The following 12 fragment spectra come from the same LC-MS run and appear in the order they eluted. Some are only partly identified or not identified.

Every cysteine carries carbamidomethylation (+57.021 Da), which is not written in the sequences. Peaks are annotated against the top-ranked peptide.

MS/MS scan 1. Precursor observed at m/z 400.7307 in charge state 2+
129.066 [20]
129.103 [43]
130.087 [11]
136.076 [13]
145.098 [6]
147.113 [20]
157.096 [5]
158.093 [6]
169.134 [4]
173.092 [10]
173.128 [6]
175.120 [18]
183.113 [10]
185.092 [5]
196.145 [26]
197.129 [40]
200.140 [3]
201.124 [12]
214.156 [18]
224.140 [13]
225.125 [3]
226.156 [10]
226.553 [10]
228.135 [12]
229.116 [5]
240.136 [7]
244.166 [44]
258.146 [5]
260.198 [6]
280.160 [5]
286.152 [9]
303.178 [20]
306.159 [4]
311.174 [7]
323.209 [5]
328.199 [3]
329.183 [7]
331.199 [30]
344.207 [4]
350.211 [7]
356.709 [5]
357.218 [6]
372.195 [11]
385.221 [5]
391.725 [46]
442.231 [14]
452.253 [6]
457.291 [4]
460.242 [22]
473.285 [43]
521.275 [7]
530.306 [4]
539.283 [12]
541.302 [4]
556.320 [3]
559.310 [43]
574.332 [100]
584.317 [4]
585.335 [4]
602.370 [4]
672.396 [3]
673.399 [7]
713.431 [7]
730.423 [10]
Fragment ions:
* 391.725 = parent-H2O++
* 244.166 = y2
* 559.310 = y5
* 129.103 = y1-H2O
* 331.199 = y3
* 460.242 = y4
* 147.113 = y1
* 214.156 = a2
* 442.231 = y4-H2O
* 224.140 = b2-H2O
* 539.283 = b5-H2O
* 130.087 = y1-NH3
* 226.156 = y2-H2O
* 452.253 = b4-H2O
* 280.160 = y5++
* 323.209 = b3-H2O
* 541.302 = y5-H2O
* 672.396 = y6
* 225.125 = b2-NH3
Peptide: QIVESPK
Assignment confidence: 0.99

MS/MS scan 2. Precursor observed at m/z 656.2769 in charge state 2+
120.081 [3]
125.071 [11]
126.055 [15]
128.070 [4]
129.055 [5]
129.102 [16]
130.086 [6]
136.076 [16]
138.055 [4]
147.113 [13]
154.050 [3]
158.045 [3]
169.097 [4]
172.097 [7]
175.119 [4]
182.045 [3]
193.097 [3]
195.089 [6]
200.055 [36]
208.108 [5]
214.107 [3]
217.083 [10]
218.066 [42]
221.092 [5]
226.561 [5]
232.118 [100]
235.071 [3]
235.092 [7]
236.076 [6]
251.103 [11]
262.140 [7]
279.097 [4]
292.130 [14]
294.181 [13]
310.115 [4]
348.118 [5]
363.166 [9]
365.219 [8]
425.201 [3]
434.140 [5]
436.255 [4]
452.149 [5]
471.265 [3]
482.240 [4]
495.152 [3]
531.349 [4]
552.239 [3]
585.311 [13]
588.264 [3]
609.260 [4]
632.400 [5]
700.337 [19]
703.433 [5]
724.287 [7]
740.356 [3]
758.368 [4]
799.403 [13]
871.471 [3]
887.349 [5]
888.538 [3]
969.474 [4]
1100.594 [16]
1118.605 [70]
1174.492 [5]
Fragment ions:
* 136.076 = immonium Y
* 129.102 = y1-H2O
* 147.113 = y1
* 262.140 = y2
* 724.287 = b7
* 195.089 = b2
* 130.086 = y1-NH3
* 1174.492 = y10
* 887.349 = b8
* 310.115 = b3
* 609.260 = b6
* 588.264 = y4
* 425.201 = y3
* 552.239 = b5
Peptide: HGDLEGDYYDK
Assignment confidence: 0.90
Likely co-fragmented peptide: DYSM(ox)VDGGPAQR, 2+, precursor 656.29. Ions: y1 175.119, b2 279.097, y4 471.265, y6 585.311, y7 700.337, y8 799.403

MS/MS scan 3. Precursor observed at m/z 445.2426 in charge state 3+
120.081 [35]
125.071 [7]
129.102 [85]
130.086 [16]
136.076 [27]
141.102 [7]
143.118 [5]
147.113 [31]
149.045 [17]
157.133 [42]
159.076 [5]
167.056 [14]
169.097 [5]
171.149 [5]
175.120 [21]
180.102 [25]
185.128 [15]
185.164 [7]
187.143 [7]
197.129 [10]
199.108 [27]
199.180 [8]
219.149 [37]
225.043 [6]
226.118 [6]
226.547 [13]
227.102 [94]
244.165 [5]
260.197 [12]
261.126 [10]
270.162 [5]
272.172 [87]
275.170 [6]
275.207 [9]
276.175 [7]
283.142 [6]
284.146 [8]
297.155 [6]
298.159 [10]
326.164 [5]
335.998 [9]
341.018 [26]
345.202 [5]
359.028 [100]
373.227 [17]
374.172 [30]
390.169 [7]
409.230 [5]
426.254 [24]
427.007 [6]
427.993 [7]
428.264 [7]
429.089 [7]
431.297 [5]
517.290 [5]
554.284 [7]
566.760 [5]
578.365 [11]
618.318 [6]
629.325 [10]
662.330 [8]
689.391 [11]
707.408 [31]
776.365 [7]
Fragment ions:
* 129.102 = y1-H2O
* 147.113 = y1
* 136.076 = immonium Y
* 130.086 = y1-NH3
* 618.318 = b6
* 517.290 = y5
* 169.097 = b2-NH3
Peptide: KGTPYAAQLAADK
Assignment confidence: 0.90

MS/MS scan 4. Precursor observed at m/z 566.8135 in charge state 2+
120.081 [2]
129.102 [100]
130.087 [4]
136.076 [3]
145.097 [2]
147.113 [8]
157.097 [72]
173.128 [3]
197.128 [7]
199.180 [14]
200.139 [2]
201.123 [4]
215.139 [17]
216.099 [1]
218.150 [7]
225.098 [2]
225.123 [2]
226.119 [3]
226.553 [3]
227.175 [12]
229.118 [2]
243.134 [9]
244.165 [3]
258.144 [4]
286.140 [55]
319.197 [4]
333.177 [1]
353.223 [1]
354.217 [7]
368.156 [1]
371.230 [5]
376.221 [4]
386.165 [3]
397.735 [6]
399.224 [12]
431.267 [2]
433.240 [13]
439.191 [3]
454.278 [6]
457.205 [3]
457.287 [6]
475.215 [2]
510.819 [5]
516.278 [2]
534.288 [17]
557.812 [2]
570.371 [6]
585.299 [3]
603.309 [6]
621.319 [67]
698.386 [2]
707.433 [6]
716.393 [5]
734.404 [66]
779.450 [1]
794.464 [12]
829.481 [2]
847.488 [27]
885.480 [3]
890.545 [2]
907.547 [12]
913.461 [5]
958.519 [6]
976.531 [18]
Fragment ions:
* 129.102 = a2
* 157.097 = b2
* 621.319 = y7
* 734.404 = y8
* 286.140 = b3
* 847.488 = y9
* 976.531 = y10
* 534.288 = y6
* 215.139 = internal EI-CO
* 199.180 = internal II-CO
* 433.240 = y5
* 399.224 = b4
* 227.175 = internal II
* 243.134 = internal EI
* 147.113 = y1
* 218.150 = y2
* 603.309 = y7-H2O
* 958.519 = y10-H2O
* 716.393 = y8-H2O
* 371.230 = a4
* 201.123 = y2-NH3
* 376.221 = y4
* 319.197 = y3
* 258.144 = a3
* 130.087 = y1-NH3
* 229.118 = internal VE
* 516.278 = y6-H2O
* 225.123 = internal EI-H2O
* 557.812 = parent-H2O++
* 829.481 = y9-H2O
* 200.139 = y2-H2O
* 216.099 = internal TGG
Peptide: GVEIISTGGTAK
Assignment confidence: 0.99

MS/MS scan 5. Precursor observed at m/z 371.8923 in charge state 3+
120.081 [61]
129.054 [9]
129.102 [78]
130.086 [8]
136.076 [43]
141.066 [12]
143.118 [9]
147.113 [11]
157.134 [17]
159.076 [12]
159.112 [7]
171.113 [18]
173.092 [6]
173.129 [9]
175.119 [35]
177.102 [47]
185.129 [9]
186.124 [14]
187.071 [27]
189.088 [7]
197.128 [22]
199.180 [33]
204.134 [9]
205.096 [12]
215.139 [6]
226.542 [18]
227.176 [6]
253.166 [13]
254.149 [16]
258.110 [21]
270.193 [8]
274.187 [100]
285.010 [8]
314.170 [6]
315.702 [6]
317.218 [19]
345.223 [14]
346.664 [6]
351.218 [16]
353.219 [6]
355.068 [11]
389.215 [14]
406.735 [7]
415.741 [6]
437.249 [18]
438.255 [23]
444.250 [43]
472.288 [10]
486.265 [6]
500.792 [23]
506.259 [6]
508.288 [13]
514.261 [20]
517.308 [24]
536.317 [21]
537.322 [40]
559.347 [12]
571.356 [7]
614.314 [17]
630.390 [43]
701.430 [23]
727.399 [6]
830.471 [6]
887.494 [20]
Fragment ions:
* 274.187 = y2
* 444.250 = y8++
* 630.390 = y5
* 175.119 = y1
* 199.180 = a2
* 517.308 = y4
* 701.430 = y6
* 500.792 = y9++
* 258.110 = internal GEA
* 887.494 = y8
* 351.218 = y6++
* 389.215 = y3
* 406.735 = y7-H2O++
* 314.170 = internal EAL
* 830.471 = y7
* 315.702 = y5++
* 415.741 = y7++
* 227.176 = b2
Peptide: IIGEALKDVR
Assignment confidence: 0.99

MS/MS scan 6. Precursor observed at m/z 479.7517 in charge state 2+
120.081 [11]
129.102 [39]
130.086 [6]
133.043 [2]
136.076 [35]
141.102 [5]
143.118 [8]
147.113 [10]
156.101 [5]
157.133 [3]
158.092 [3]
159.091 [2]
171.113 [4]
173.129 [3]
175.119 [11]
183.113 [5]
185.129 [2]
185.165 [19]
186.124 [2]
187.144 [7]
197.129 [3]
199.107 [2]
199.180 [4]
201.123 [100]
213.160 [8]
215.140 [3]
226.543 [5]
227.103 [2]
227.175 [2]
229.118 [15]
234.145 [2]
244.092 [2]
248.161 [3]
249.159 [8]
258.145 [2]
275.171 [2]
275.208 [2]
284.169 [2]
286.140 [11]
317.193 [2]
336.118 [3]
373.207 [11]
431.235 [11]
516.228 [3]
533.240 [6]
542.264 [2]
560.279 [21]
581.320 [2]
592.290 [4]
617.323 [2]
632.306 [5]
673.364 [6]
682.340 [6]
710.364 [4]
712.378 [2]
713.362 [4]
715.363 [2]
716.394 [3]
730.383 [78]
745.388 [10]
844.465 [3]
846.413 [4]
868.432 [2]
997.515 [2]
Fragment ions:
* 201.123 = a2
* 730.383 = y7
* 560.279 = y5
* 229.118 = b2
* 431.235 = y4
* 175.119 = y1
* 286.140 = b3
* 143.118 = internal IG-CO
* 673.364 = y6
* 171.113 = internal IG
* 713.362 = y7-NH3
* 158.092 = y1-NH3
* 542.264 = y5-H2O
* 258.145 = a3
* 712.378 = y7-H2O
* 244.092 = internal EN
* 317.193 = y3
Peptide: DIGLENAAR
Assignment confidence: 0.99

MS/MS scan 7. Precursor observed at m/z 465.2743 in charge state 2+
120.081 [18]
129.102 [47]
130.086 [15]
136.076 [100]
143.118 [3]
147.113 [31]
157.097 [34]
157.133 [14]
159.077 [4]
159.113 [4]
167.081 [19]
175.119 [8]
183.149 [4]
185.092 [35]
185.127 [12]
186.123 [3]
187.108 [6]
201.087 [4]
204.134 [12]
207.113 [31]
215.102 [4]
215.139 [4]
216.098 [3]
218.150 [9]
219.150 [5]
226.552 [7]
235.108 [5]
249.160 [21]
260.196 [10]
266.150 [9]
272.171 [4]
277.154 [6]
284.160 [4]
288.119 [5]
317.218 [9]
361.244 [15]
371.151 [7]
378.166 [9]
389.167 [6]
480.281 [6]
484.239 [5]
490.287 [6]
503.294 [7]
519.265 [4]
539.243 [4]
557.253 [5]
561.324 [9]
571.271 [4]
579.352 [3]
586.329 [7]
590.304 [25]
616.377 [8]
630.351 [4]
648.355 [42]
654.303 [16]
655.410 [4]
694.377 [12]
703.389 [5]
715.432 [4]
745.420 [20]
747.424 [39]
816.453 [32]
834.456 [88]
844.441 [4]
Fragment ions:
* 816.453 = y7
* 745.420 = y6
* 157.133 = a2
* 185.127 = b2
* 175.119 = y1
* 616.377 = y5
* 503.294 = y4
Peptide: IAEINLTR
Assignment confidence: 0.90

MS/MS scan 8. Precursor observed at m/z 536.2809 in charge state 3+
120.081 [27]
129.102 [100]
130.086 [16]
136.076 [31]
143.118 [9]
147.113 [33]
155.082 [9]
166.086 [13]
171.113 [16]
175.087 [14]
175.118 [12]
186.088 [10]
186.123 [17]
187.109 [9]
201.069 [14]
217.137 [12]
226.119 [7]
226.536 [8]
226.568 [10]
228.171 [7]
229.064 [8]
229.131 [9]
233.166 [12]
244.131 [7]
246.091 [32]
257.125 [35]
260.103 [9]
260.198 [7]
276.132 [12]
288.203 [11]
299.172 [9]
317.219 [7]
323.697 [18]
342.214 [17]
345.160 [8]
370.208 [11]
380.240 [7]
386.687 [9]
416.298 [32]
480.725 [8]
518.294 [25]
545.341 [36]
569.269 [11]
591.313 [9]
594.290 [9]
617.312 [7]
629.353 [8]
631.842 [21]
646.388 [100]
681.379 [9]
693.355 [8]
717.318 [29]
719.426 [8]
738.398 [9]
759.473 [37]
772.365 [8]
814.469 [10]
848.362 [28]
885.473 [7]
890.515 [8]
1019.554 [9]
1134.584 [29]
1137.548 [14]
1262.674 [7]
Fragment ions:
* 646.388 = y5
* 129.102 = y1-H2O
* 759.473 = y6
* 545.341 = y4
* 147.113 = y1
* 416.298 = y3
* 246.091 = b2
* 1134.584 = y9
* 717.318 = b6
* 848.362 = b7
* 631.842 = y10++
* 323.697 = y5++
* 342.214 = internal NVK
* 130.086 = y1-NH3
* 738.398 = y12++
* 1019.554 = y8
* 681.379 = y11++
* 229.064 = b2-NH3
* 890.515 = y7
* 345.160 = b3
* 244.131 = internal KD
* 1262.674 = y10
* 380.240 = y6++
* 228.171 = internal VK
Peptide: MNVKDEMLTELRK
Assignment confidence: 0.99

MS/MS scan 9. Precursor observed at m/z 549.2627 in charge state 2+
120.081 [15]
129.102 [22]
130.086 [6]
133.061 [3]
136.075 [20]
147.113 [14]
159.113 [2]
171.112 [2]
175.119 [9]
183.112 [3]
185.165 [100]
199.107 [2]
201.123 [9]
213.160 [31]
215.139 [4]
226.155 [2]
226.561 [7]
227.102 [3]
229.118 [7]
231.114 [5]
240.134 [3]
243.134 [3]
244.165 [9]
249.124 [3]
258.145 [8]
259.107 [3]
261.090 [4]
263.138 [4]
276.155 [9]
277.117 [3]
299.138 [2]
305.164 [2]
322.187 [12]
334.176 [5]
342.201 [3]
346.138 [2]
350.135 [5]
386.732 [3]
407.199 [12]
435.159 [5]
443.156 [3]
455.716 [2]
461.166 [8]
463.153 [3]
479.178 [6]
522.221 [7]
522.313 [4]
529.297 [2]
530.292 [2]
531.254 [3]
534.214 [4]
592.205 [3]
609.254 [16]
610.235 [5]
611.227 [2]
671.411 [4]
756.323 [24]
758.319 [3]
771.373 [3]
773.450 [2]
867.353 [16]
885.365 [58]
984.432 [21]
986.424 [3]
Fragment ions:
* 185.165 = a2
* 885.365 = y7
* 213.160 = b2
* 756.323 = y6
* 129.102 = y1-H2O
* 984.432 = y8
* 609.254 = y5
* 867.353 = y7-H2O
* 120.081 = immonium F
* 147.113 = y1
* 407.199 = y3
* 276.155 = y2
* 201.123 = internal VE-CO
* 258.145 = y2-H2O
* 522.221 = y4
* 229.118 = internal VE
* 479.178 = internal EFSD
* 130.086 = y1-NH3
* 350.135 = internal FSD
* 261.090 = internal ME
* 342.201 = b3
* 249.124 = internal EF-CO
* 259.107 = internal EF-H2O
* 277.117 = internal EF
Peptide: IVEFSDMEK
Assignment confidence: 0.99

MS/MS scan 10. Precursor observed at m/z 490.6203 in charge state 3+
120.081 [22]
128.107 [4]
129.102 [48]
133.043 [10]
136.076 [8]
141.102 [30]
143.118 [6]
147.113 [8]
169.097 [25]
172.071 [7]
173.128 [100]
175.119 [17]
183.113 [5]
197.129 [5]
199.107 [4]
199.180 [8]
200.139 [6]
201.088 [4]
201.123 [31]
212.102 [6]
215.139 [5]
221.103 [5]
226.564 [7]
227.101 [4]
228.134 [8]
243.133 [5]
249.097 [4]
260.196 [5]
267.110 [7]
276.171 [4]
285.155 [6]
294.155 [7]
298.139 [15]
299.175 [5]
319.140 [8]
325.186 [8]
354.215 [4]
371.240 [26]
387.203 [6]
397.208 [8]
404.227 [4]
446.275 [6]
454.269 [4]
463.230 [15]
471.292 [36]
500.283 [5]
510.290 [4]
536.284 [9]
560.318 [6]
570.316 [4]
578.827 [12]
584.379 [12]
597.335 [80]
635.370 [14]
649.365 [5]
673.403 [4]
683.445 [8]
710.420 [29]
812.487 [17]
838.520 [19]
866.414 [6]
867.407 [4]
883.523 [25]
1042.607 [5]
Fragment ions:
* 173.128 = a2
* 597.335 = y5
* 201.123 = b2
* 710.420 = y6
* 371.240 = y3
* 120.081 = immonium F
* 838.520 = y7
* 175.119 = y1
* 635.370 = y11++
* 578.827 = y10++
* 228.134 = internal LN
* 319.140 = internal NGF
* 172.071 = internal NG
* 285.155 = internal LNG
* 446.275 = internal GFKL
* 200.139 = internal LN-CO
* 299.175 = y5++
* 1042.607 = y9
* 183.113 = b2-H2O
* 197.129 = internal PV
* 500.283 = y4
* 354.215 = y3-NH3
* 570.316 = y10-NH3++
* 227.101 = internal PE
* 199.107 = internal PE-CO
* 276.171 = internal FK
Peptide: SLLNGFKLPEPVR
Assignment confidence: 0.60
Close rivals: SLINGFKLPEPVR [0.35]
I/L variants: identical fragment masses.

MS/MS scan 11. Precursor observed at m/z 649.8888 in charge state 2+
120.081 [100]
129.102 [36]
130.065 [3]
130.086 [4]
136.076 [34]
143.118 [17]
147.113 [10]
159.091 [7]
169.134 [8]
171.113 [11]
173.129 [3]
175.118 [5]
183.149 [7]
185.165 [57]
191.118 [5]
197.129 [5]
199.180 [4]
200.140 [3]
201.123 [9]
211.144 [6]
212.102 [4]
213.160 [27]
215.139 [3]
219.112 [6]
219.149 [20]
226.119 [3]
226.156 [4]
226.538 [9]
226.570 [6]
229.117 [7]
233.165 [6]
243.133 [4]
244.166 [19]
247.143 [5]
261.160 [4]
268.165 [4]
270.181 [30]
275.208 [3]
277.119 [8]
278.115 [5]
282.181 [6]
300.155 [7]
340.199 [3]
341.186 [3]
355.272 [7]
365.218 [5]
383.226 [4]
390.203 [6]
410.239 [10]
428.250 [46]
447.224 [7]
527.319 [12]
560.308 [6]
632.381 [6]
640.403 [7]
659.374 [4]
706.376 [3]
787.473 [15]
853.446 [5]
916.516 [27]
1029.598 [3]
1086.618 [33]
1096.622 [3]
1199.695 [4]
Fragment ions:
* 120.081 = immonium F
* 185.165 = a2
* 428.250 = y4
* 129.102 = y1-H2O
* 1086.618 = y10
* 270.181 = b3
* 916.516 = y8
* 213.160 = b2
* 244.166 = y2
* 143.118 = internal LG-CO
* 787.473 = y7
* 527.319 = y5
* 171.113 = internal LG
* 410.239 = y4-H2O
* 147.113 = y1
* 277.119 = internal EF
* 169.134 = internal VP-CO
* 640.403 = y6
* 300.155 = internal GIE
* 447.224 = internal GIEF
* 390.203 = internal IEF
* 233.165 = internal FI-CO
* 197.129 = internal VP
* 659.374 = b6
* 130.086 = y1-NH3
* 226.156 = y2-H2O
* 243.133 = internal IE
* 261.160 = internal FI
* 1199.695 = y11
* 215.139 = internal IE-CO
* 1029.598 = y9
Peptide: VLGIEFIVPSPK
Assignment confidence: 0.99

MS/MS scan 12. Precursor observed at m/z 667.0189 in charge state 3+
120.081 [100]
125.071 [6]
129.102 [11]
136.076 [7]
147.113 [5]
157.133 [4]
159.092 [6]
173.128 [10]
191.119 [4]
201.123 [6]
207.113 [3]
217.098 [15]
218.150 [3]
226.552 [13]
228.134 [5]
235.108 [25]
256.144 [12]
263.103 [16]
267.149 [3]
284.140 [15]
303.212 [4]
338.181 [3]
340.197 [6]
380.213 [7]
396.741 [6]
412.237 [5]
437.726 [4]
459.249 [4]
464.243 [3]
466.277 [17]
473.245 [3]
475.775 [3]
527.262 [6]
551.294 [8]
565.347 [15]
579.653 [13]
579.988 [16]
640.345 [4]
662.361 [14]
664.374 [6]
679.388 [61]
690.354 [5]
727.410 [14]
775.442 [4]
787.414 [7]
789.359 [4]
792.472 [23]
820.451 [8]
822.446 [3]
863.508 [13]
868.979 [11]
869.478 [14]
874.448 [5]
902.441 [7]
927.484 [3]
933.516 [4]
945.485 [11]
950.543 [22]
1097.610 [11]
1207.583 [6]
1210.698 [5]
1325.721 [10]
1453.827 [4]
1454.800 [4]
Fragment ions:
* 120.081 = immonium F
* 679.388 = y5
* 235.108 = a2
* 792.472 = y6
* 950.543 = y8
* 466.277 = y3
* 263.103 = b2
* 579.988 = y14+++ isotope
* 284.140 = internal PW
* 565.347 = y4
* 869.478 = y14++ isotope
* 727.410 = y12++
* 662.361 = y5-NH3
* 863.508 = y7
* 579.653 = y14+++
* 256.144 = internal PW-CO
* 868.979 = y14++
* 129.102 = y1-H2O
* 1097.610 = y9
* 1325.721 = y11
* 820.451 = y13++
* 902.441 = b7
* 787.414 = internal PWKDLF
* 136.076 = immonium Y
* 1207.583 = b10
* 527.262 = internal DPWK
* 396.741 = y6++
* 159.092 = immonium W
* 340.197 = y5++
* 874.448 = a7
* 147.113 = y1
* 1210.698 = y10
* 228.134 = internal IN
* 412.237 = internal PWK
* 1453.827 = y12
* 640.345 = internal PWKDL
* 933.516 = y8-NH3
* 775.442 = y6-NH3
* 303.212 = y2
* 789.359 = b6
* 475.775 = y8++
Peptide: FDPWKDLFSAINVYRK
Assignment confidence: 0.99

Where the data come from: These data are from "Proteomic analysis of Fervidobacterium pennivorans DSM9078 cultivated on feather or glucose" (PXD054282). The sample analysed here came from Fervidobacterium pennivorans DSM 9078. Conditions of this sample: strain: DSM 9078; genome: CP003260. Cleaved with trypsin. Measured on Orbitrap Exploris 480.